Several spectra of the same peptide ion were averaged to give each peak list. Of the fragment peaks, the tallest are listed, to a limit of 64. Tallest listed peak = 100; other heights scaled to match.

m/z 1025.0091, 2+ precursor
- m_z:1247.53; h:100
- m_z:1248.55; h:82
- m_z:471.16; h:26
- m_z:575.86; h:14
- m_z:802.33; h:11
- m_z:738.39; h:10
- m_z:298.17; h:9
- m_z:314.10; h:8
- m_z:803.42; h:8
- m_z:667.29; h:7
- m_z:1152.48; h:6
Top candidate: EVLM[Oxidation]LEAPPPSDPAAGPWR [60%]
Peak identities:
- m_z:1247.53; h:100; assignment:y12
- m_z:1248.55; h:82; assignment:y12 iso1
- m_z:471.16; h:26; assignment:b4-H2O
- m_z:575.86; h:14; assignment:y11^2+
- m_z:802.33; h:11; assignment:b7
- m_z:738.39; h:10; assignment:unknown
- m_z:298.17; h:9; assignment:unknown
- m_z:314.10; h:8; assignment:a3
- m_z:803.42; h:8; assignment:unknown
- m_z:667.29; h:7; assignment:unknown
- m_z:1152.48; h:6; assignment:a11

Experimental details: Derived from Zea mays. MS/MS fragmentation: HCD. Fragment tolerance: 0.5 m/z.